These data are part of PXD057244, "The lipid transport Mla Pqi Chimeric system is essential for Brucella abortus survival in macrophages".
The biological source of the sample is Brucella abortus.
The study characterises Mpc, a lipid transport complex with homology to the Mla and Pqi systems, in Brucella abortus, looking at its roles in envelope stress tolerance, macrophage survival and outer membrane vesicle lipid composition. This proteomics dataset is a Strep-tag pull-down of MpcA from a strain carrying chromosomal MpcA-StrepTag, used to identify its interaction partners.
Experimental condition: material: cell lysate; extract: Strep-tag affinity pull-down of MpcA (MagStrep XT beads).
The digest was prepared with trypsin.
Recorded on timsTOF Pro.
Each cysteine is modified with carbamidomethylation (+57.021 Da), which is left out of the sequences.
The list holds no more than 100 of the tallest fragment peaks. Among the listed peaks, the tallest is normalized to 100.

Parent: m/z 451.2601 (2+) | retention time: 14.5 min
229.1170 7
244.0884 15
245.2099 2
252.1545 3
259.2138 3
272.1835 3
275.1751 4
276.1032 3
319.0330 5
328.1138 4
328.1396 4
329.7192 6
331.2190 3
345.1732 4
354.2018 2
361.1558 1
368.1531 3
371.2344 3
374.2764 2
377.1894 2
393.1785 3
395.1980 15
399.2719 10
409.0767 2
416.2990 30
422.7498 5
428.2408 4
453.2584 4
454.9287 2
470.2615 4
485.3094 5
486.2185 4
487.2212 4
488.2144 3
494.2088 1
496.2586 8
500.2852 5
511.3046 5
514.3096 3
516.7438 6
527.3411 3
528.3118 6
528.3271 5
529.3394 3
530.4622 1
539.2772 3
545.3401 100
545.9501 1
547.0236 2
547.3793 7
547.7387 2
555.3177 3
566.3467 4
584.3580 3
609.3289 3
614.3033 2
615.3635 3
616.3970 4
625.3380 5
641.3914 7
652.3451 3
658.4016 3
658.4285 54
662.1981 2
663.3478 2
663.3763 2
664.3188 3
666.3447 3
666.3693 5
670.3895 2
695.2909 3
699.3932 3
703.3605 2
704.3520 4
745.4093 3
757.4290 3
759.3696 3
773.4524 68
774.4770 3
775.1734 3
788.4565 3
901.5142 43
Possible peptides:
1. GADIEKLR (0.99)
Modified residues: none | Calculated mass: 900.5029 Da | Explained intensity: 61% | Species: Brucella abortus
Fragment annotation:
mz,ion
229.1170,int(DI)
244.0884,b3
329.7192,y5 2+
399.2719,y3-NH3
416.2990,y3
422.7498,y7 2+
486.2185,b5
528.3118,y4-NH3
545.3401,y4
614.3033,b6
641.3914,y5-NH3
658.4285,y5
773.4524,y6
901.5142,precursor